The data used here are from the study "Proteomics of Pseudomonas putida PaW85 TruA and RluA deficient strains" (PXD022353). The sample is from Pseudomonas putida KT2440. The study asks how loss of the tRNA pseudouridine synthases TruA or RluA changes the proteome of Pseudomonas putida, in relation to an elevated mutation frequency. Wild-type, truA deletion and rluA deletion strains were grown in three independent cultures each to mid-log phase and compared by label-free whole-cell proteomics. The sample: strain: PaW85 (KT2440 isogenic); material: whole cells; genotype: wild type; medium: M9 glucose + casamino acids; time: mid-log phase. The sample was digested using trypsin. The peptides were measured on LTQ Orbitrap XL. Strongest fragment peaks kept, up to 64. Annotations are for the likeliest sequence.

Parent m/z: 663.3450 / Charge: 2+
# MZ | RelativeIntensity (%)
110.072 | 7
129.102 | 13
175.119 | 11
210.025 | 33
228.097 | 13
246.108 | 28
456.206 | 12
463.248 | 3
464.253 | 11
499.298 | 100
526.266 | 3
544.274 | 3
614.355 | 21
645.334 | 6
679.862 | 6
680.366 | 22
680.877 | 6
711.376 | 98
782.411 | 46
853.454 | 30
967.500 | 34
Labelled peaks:
* 175.119 = y1
* 228.097 = b3-H2O
* 246.108 = b3
* 456.206 = b5-NH3
* 499.298 = y4
* 526.266 = b6-H2O
* 544.274 = b6
* 711.376 = y6
* 782.411 = y7
* 853.454 = y8
* 967.500 = y9
Candidate: TGSLNAAPDPINR (0.99)
Mods: none; Chemical formula: C55H92N18O20; Bond coverage: 7 of 12; Taxon: Pseudomonas putida; Measured neutral mass: 1324.675 Da